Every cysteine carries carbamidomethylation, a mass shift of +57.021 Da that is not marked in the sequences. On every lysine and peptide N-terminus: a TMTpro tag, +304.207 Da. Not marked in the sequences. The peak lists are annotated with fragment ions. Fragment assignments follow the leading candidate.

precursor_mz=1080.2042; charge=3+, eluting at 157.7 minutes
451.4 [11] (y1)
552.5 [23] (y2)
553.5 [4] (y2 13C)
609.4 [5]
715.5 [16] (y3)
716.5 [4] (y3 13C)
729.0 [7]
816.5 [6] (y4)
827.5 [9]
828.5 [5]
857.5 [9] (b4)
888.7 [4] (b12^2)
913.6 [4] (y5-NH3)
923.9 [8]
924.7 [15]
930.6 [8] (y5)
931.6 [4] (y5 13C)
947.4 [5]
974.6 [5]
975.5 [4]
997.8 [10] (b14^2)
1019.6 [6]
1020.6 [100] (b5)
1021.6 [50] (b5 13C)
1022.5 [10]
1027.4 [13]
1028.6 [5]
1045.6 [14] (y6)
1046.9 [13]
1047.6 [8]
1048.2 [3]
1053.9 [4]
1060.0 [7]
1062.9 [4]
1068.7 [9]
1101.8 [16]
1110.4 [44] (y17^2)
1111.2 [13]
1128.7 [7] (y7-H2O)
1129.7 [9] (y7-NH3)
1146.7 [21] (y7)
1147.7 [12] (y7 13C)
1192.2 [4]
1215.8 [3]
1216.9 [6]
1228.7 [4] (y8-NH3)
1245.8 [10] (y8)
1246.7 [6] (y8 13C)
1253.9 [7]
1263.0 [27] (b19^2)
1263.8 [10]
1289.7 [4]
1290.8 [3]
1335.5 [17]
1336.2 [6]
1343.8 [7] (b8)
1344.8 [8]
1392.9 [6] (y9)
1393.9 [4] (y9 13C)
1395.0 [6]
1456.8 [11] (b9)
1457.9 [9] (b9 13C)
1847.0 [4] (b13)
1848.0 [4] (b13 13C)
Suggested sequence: YEEMYPPEIGDFAFVTDNTYTK (high, 99%)
Mods: only the fixed ones; Monoisotopic mass: 3237.5713 Da; Error: +6.0 ppm; Matched intensity: 65%; Backbone bonds with an ion: 14 of 21; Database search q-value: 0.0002; From protein: G2/mitotic-specific cyclin-B1 (CCNB1, P14635); Taxon: Homo sapiens; Measured neutral mass: 3237.591 Da; Order not fixed by the main ion series: Y1-M4, P6-E8, G10-F12

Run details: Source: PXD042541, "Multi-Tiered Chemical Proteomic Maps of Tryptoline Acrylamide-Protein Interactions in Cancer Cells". Sample organism: Homo sapiens. Conditions of this sample: strain: Ramos; material: cells. Proteins were digested with trypsin. Tandem mass spectra were obtained by CID. The fragment scans are low resolution (about ±0.5 m/z).